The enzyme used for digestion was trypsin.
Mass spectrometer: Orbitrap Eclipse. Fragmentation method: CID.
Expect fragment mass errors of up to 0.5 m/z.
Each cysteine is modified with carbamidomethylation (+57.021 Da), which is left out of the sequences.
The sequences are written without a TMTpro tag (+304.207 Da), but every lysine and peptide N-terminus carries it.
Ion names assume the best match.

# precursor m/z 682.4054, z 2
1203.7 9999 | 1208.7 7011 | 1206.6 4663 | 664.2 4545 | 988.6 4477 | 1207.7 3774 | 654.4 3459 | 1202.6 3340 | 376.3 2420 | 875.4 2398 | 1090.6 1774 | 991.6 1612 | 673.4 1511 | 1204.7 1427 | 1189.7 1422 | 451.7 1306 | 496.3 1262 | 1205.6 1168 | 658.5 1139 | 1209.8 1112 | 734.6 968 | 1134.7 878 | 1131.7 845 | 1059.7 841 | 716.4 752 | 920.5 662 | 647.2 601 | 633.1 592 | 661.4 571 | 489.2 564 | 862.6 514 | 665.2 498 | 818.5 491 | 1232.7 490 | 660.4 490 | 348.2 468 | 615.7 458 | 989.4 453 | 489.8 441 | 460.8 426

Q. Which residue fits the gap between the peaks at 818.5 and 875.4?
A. A residue mass of 57.0, that of glycine (G), matches the observed gap of 56.9.

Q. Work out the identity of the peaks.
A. 818.5 y7, 875.4 y8, 988.6 y9, 376.3 b1, 489.2 b2, 734.6 b5, 920.5 b6, 991.6 b7, 1090.6 b8, 1189.7 b9, 716.4 b5-H2O, 348.2 a1, 673.4 prec-H2O++, 989.4 y9 isotope

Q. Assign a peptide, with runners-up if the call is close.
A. ALGSTWAVVR
Match confidence: 99%

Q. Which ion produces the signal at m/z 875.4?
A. At m/z 875.4 the ion is y8, which denotes the last 8 residues (GSTWAVVR), charge 1+.

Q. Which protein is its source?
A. Ceramide synthase (Tlcd3b, Q7TNV1), residues 114 to 123.